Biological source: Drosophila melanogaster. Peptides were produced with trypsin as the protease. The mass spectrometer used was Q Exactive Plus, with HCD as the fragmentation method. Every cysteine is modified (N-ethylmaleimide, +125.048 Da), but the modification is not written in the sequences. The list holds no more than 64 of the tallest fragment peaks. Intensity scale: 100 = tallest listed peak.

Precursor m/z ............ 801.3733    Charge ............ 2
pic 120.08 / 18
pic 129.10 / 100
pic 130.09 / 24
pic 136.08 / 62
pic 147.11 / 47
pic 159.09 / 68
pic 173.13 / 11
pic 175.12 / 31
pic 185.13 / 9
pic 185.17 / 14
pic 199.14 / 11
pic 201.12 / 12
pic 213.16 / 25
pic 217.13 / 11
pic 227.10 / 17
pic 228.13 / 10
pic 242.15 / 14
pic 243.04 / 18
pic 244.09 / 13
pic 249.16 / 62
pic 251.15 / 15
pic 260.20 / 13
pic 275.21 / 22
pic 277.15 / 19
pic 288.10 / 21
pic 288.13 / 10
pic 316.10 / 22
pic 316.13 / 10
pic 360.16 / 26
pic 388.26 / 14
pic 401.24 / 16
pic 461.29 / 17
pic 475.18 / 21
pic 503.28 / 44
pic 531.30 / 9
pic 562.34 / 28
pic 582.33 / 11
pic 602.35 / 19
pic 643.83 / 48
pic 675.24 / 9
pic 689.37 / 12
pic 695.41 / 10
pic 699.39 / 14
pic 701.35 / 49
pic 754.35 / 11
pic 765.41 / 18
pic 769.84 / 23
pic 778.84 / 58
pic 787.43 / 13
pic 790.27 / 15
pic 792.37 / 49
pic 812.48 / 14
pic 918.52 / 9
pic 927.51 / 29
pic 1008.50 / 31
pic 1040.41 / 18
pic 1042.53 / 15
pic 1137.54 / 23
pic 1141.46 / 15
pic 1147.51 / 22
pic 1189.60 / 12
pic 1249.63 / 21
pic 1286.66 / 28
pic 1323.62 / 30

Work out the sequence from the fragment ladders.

Precursor m/z 801.3733, charge 2+, neutral mass 1600.732 Da.

y series, read from the C-terminus, beginning at water plus a proton (19.018):
y1 147.11: +128.09 = K
y2 275.21: +128.10 = K
y3 461.29: +186.08 = W
y4 562.34: +101.05 = T
y5 699.39: +137.05 = H
y6 812.48: +113.09 = L/I
y7 927.51: +115.03 = D
y8 1042.53: +115.02 = D
y9 1189.60: +147.07 = F
y10 1286.66: +97.06 = P
Last y -> MH+ (whole peptide): 315.08 = a gap that fits C(+125.05) + S (order open)

The b ions, taken from the N-terminus, build up from a proton (1.007):
b2 316.10: +315.09 = a gap that fits C(+125.05) + S (order open)
b(n) 675.24: +359.14 = a gap, left open
b(n) 790.27: +115.03 = D
b(n) 1040.41: +250.14 = a gap that fits H + L/I (order open)
b(n) 1141.46: +101.05 = T
Gap from the last b ion to MH+ - H2O: 442.27 = a gap, left open

Together the steps give (315.09 Da)PFDDLHTWKK, with each open stretch written as its mass. Read L as L or I.

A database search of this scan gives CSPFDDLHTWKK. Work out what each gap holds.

315.09 Da is C[+125.0477]S, whose residues add up to 315.089.
The peptide's calculated mass is 1600.734 Da.

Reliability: very high
What each peak is:
147.11: y1
275.21: y2
461.29: y3
562.34: y4
699.39: y5
812.48: y6
927.51: y7
1042.53: y8
1189.60: y9
1286.66: y10
643.83: y10 2+
316.10: b2
675.24: b5
790.27: b6
1040.41: b8
1141.46: b9
129.10: y1-H2O
130.09: y1-NH3
288.10: a2
792.37: precursor-H2O 2+
360.16: int PFD
475.18: int PFDD
120.08: immonium F
159.09: immonium W